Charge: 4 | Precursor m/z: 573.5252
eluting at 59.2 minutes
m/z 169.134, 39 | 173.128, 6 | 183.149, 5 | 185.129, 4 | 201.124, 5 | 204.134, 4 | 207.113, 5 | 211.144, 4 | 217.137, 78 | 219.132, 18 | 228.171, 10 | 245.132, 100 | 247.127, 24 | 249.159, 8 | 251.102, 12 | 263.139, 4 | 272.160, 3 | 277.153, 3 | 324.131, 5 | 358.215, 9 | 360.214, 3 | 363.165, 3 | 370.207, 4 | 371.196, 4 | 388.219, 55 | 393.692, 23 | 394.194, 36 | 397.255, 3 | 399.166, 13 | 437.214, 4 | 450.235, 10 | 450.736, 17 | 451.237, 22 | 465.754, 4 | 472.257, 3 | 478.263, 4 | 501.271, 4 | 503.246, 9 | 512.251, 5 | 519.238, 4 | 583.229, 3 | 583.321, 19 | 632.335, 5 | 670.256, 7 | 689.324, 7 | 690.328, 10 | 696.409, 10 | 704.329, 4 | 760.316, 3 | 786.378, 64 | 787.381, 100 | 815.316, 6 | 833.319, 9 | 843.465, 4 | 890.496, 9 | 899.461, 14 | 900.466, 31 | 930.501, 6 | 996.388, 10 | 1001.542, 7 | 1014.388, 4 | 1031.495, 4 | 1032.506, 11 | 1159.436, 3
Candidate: EGYNHSYYYIASFIGEHIK (0.90)
Mods: none
Calculated mass: 2290.0695 Da
Share of listed intensity explained: 10%
Bond coverage: 7 of 18
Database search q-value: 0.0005
Protein: S-formylglutathione hydrolase (PSYICH_LOCUS8679, A0A9P0D085)
Species: Psylliodes chrysocephalus
Observed mass: 2290.072 Da
Annotation:
397.255	y3
465.754	y8(2+)
501.271	y9(2+)
583.229	b5-H2O
583.321	y5
670.256	b6-H2O
696.409	y6
833.319	b7-H2O
843.465	y7
930.501	y8
996.388	b8-H2O
1001.542	y9
1014.388	b8
1159.436	b9-H2O
Likely co-fragmented peptide: IMLPWDPSGK [z=2] - y2 204.134, b2 245.132, b3 358.215, y4 388.219, y5 503.246, y6 689.324, y7 786.378, y8 899.461

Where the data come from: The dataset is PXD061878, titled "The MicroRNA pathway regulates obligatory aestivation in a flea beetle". The analysed material came from Psylliodes chrysocephalus. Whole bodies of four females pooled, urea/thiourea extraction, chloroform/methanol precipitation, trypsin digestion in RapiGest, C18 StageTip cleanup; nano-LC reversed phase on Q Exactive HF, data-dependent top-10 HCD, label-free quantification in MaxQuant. The sample: material: whole body, adult females (pool of 4). Protein cleavage by trypsin. Frag. method: HCD.